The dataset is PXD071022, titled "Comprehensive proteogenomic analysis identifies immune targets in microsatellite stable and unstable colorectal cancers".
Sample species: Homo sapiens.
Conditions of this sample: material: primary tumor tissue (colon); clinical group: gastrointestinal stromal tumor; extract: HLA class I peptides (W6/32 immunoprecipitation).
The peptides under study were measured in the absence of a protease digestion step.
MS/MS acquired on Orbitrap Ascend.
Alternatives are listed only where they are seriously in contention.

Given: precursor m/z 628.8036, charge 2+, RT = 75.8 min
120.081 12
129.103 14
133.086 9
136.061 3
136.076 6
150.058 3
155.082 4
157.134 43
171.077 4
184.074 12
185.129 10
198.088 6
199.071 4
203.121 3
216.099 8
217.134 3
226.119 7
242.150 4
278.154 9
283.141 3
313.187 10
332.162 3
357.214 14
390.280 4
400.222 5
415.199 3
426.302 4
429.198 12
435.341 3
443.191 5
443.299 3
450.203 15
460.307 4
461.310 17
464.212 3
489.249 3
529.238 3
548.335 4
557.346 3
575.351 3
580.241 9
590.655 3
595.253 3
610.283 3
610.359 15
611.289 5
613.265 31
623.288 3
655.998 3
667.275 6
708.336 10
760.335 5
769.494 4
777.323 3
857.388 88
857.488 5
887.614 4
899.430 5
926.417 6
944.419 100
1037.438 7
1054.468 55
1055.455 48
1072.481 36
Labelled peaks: y1 +M 150.06, y2 +K 278.15, y4 +GD 450.20, y5 +Y 613.27, y6 +F 760.34, y7 +P 857.39, y7++ 429.20, y8 +S 944.42, y9 +Q 1072.48, b2 +AL 185.13, b3 +Q 313.19, b4 +S 400.22, y5-H2O 595.25, y8-H2O 926.42, y9-H2O 1054.47, y9-NH3 1055.46, a2 157.13, internal QS-H2O 198.09, internal QS 216.10, internal LQ 242.15, internal SPF 332.16, internal YGDK 464.21, internal PFYGD 580.24, internal PFYGDK 708.34, imm(F) 120.08, imm(Y) 136.08
Possible peptides:
  ALQSPFYGDKM 0.99
PTMs: none | Molecular formula: C57H85N13O17S | Theoretical neutral mass: 1255.5907 Da | Bonds covered: 8 of 10 | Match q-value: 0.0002 | Observed mass: 1255.593 Da | Stretches of unproven order: A1-L2, G8-D9